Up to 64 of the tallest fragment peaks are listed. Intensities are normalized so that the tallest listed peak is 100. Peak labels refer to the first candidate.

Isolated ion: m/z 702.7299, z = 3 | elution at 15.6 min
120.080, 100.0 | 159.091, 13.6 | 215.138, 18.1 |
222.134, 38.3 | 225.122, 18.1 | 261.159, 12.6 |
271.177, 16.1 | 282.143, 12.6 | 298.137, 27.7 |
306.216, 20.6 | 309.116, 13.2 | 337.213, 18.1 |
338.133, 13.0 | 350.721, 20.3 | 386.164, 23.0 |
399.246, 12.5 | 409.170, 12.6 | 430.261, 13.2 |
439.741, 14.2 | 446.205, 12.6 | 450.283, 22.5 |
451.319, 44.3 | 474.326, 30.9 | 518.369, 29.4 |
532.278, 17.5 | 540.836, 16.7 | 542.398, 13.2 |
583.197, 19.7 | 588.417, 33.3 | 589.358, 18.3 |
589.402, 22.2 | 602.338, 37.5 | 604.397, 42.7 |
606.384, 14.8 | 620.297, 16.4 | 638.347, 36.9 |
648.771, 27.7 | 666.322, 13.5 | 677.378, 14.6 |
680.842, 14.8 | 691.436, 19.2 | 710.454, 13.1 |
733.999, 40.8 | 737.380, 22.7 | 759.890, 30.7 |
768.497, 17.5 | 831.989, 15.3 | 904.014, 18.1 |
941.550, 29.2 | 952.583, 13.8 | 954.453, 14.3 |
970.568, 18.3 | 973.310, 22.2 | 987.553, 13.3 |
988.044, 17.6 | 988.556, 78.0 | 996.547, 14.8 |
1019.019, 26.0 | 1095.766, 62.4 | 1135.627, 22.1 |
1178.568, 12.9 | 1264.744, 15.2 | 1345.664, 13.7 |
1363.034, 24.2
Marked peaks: 451.32 y(1) +K[TMTpro], 604.40 b(3) +[TMTpro]-VLS, 988.56 b(7), 1135.63 b(8) +F, 298.14 PAE internal, 120.08 immonium F
Sequence: [TMTpro]-VLSSPAEFFELMK[TMTpro] [fairly high, 90%]
Mods: a TMTpro tag on the N-terminus and a TMTpro tag on K13
Formula: C86[13C]14H158N16[15N]4O26S
Monoisotopic mass: 2105.1728 Da
Precursor mass error: -2.3 ppm
Bonds covered: 4 of 12
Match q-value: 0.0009
Protein match: CDP-diacylglycerol--glycerol-3-phosphate 3-phosphatidyltransferase, mitochondrial (PGS1, Q32NB8)
Protein positions: 99-111
Species: Homo sapiens
Measured neutral mass: 2105.168 Da
Order not fixed by the main ion series: V1-S3, S4-E7, F9-M12

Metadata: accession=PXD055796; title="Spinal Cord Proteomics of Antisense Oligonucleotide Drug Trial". The analysed material came from Homo sapiens. Post-mortem spinal cord tissue from C9orf72 ALS patients treated with the antisense oligonucleotide BIIB078, untreated C9orf72 ALS cases and controls was profiled by global proteomics to assess target engagement and proteome changes. Samples were TMT-multiplexed in two batches, each fractionated offline by high-pH reversed-phase chromatography. Sample conditions: run type: fraction series; material: spinal cord tissue; extract: high-pH reversed-phase peptide fraction; fraction: 23. The proteins had been digested by trypsin. Spectra from Orbitrap Astral, fragmentation method HCD.